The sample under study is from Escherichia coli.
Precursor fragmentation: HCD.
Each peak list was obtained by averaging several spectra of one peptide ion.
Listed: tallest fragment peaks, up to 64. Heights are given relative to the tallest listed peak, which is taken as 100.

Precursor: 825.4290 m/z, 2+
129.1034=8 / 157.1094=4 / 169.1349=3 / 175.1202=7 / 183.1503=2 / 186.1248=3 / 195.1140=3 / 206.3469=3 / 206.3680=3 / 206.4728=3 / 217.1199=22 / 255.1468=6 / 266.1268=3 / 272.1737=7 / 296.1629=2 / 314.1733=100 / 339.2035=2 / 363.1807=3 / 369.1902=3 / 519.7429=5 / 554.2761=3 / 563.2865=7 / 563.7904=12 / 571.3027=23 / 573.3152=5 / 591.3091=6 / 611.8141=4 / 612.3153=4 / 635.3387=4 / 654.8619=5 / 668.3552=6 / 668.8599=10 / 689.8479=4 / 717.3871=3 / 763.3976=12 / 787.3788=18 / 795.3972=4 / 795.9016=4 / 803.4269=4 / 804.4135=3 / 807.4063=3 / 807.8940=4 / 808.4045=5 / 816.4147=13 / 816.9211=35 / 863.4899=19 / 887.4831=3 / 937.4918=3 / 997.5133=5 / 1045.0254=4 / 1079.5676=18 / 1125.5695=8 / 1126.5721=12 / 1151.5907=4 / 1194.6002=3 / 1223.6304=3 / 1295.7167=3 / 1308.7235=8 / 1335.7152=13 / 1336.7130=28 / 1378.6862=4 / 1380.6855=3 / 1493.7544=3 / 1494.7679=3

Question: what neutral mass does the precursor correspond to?
With 1.00728 as the proton mass, (m/z − 1.00728) × 2 = 1648.843 Da.

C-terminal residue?
Residue: arginine (R).

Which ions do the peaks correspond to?
y1-H2O (157.1094), y1 (175.1202), y2-NH3 (255.1468), y2 (272.1737), y3-NH3 (369.1902), b8++ (519.7429), b4-NH3 (554.2761), b4 (571.3027), b11++ (689.8479), b6 (787.3788), precursor-H2O++ (816.4147), precursor-NH3++ (816.9211), y7 (863.4899), y9 (1079.5676), b9 (1151.5907), y10 (1194.6002), b11 (1378.6862), y11 (1380.6855), y12 (1493.7544), y12 M+1 (1494.7679)

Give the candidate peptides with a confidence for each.
  RIWDTDNHILNPR (confidence 0.99)

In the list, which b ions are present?
b4, b6, b8, b9 and b11.

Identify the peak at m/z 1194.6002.
Ion: y10. m/z: 1194.6002. Corresponds to the last 10 residues (DTDNHILNPR), charge 1+.